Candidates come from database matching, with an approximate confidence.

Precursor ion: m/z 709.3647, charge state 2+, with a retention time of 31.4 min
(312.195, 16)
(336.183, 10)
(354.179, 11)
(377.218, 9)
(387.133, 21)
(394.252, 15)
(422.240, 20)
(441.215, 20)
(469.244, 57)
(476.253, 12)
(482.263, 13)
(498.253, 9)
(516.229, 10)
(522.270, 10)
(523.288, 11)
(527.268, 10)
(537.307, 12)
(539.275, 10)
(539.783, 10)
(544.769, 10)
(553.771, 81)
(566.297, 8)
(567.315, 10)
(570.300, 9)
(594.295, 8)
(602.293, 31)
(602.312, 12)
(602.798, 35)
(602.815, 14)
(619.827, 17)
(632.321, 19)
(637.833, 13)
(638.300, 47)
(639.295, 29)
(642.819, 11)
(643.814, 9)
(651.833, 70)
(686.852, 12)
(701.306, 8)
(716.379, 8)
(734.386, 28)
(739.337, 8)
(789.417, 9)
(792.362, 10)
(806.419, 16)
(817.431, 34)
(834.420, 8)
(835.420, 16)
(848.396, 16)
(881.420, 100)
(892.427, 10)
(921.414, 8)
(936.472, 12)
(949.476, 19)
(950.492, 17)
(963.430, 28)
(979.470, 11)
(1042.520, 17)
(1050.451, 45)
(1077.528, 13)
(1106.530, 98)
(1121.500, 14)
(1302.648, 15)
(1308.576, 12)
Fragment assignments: 312.195 is y3; 537.307 is y5; 949.476 is y9; 469.244 is b5; 566.297 is b6; 734.386 is b8; 881.420 is b9; 441.215 is b9^2; 1106.530 is b11; 553.771 is b11^2; 602.293 is b12^2; 1302.648 is b13; 651.833 is b13^2; 422.240 is y4-18; 716.379 is b8-18; 544.769 is b11-18^2; 642.819 is b13-18^2; 638.300 is PPAM(+15.99)PQ internal; 602.798 is b12^2 isotope
Candidates:
- GGKPEPPAM(+15.99)PQPVP, probability 0.99
Modified residues: oxidation on M9
Molecular formula: C63H100N16O19S
Precursor mass error: +5.4 ppm
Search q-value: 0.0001
Cleavage: one end was not made by the enzyme
Residues whose order the peaks leave open: G1-E5, P7-A8, P10-Q11

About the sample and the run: Taxonomy: Homo sapiens. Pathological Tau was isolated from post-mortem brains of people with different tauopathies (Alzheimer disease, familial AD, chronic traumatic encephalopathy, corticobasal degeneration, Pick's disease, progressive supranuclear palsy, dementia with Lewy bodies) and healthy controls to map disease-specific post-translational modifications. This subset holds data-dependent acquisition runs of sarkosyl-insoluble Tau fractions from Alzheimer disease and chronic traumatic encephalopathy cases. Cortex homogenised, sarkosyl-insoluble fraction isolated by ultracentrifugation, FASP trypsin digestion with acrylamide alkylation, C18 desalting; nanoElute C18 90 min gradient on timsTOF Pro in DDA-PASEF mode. Sample conditions: material: cerebral cortex; clinical group: Alzheimer disease; extract: sarkosyl-insoluble fraction. Proteolysis was carried out with trypsin. Instrument: timsTOF Pro.